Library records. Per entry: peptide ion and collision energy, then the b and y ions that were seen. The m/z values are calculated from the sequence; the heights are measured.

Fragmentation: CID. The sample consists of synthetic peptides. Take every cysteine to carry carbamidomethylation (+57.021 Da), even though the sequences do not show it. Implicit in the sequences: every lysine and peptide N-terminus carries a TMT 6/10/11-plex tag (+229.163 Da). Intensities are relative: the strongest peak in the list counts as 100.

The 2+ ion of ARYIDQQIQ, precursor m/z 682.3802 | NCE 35
260.160  6 y(2)
301.207  2 b(1)
367.232  1 b(4)++
388.219  3 y(3)
424.745  36 b(5)++
457.308  3 b(2)
488.774  6 b(6)++
516.278  6 y(4)
552.804  100 b(7)++
609.346  99 b(8)++
620.372  2 b(3)
631.305  2 y(5)
733.456  5 b(4)
848.483  61 b(5)
976.541  7 b(6)
1063.553  1 y(8)
1104.600  16 b(7)
1217.684  13 b(8)

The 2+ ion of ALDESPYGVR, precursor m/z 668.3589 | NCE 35
274.187  4 y(2)
301.207  26 b(1)
331.209  2 y(3)
414.291  9 b(2)
494.272  2 y(4)
529.318  100 b(3)
591.325  12 y(5)
658.361  34 b(4)
678.357  39 y(6)
745.393  22 b(5)
807.400  85 y(7)
922.427  13 y(8)
1005.509  9 b(7)
1035.510  21 y(9)
1062.531  14 b(8)
1161.599  13 b(9)

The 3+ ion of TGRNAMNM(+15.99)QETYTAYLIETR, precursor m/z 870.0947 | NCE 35
276.167  40 y(2)
518.293  20 y(4)
561.273  20 b(8)++
625.303  40 b(9)++
631.377  40 y(5)
658.383  40 b(4)
689.824  40 b(10)++
729.421  20 b(5)
740.348  60 b(11)++
744.372  20 y(12)++
794.441  60 y(6)
817.890  40 y(13)++
821.879  100 b(12)++
860.461  60 b(6)
907.922  80 b(14)++
966.525  100 y(8)
975.950  20 y(16)++
989.453  80 b(15)++
1045.995  40 b(16)++
1102.537  40 b(17)++
1129.589  60 y(9)
1167.059  80 b(18)++
1217.583  60 b(19)++
1230.636  60 y(10)
1359.679  20 y(11)

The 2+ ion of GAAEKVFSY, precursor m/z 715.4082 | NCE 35
287.192  4 b(1)
358.229  12 b(2)
429.266  5 b(3)
436.758  8 y(5)++
458.287  28 b(5)++
507.821  50 b(6)++
558.308  15 b(4)
581.355  100 b(7)++
624.871  98 b(8)++
872.508  18 y(5)
915.566  3 b(5)
1001.551  7 y(6)
1014.635  2 b(6)
1072.588  9 y(7)
1143.625  4 y(8)

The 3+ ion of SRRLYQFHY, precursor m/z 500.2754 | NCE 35
182.081  10 y(1)
315.206  2 b(3)++
319.140  8 y(2)
435.711  4 y(6)++
466.208  2 y(3)
473.303  4 b(2)
513.761  2 y(7)++
517.309  10 b(6)++
590.843  33 b(7)++
591.812  26 y(8)++
594.267  2 y(4)
659.372  100 b(8)++

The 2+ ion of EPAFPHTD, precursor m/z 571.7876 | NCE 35
235.092  17 y(2)
308.640  24 y(5)++
344.158  1 y(6)++
359.213  13 b(1)
372.151  5 y(3)
454.745  48 b(6)++
469.204  38 y(4)
505.269  78 b(7)++
527.303  13 b(3)
616.273  42 y(5)
674.371  100 b(4)
687.310  1 y(6)
771.424  7 b(5)
784.362  8 y(7)
908.483  6 b(6)

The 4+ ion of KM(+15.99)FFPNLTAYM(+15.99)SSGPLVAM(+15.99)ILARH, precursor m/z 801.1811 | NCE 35
248.653  11 y(4)++
312.178  5 y(2)
383.215  11 y(3)
441.270  5 b(3)++
496.299  11 y(4)
514.804  21 b(4)++
563.330  11 b(5)++
568.834  21 y(10)++
587.428  11 b(1)
597.345  16 y(11)++
609.383  16 y(5)
617.315  5 y(17)+++
620.352  16 b(6)++
655.010  11 y(18)+++
676.894  16 b(7)++
684.377  11 y(13)++
693.024  11 y(19)+++
727.418  21 b(8)++
734.464  21 b(2)
756.419  26 y(6)
757.895  16 y(14)++
762.936  100 b(9)++
774.398  21 y(21)+++
827.456  47 y(7)
839.426  11 y(15)++
844.468  68 b(10)++
872.432  11 y(23)+++
881.532  16 b(3)
917.985  37 b(11)++
926.524  26 y(8)
961.501  32 b(12)++
982.011  11 y(18)++
1005.017  26 b(13)++
1016.216  53 b(23)+++
1028.600  5 b(4)
1033.528  37 b(14)++
1039.032  5 y(19)++
1039.608  11 y(9)
1087.558  21 y(20)++
1136.661  21 y(10)
1138.597  11 b(16)++
1193.682  11 y(11)
1223.649  5 b(18)++
1280.714  5 y(12)
1297.167  5 b(19)++
1445.770  11 b(22)++

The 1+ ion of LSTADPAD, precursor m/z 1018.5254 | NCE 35
343.254  2 b(1)
430.286  2 b(2)
531.334  3 b(3)
602.371  5 b(4)
717.398  100 b(5)
814.451  1 b(6)
885.488  6 b(7)

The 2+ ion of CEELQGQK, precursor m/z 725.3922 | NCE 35
376.276  52 y(1)
390.201  39 b(1)
466.274  2 y(6)++
504.334  23 y(2)
519.243  52 b(2)
561.356  85 y(3)
648.286  100 b(3)
689.414  76 y(4)
761.370  59 b(4)
802.498  83 y(5)
889.429  69 b(5)
931.541  57 y(6)
946.450  22 b(6)
1060.584  34 y(7)
1074.509  34 b(7)

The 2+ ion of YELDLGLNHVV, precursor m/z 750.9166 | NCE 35
354.214  2 y(3)
393.234  1 b(1)
468.257  1 y(4)
522.276  5 b(2)
635.360  5 b(3)
638.362  2 y(6)
642.843  100 b(9)++
692.377  92 b(10)++
750.387  2 b(4)
863.471  5 b(5)
920.493  7 b(6)
1033.577  11 b(7)
1147.620  25 b(8)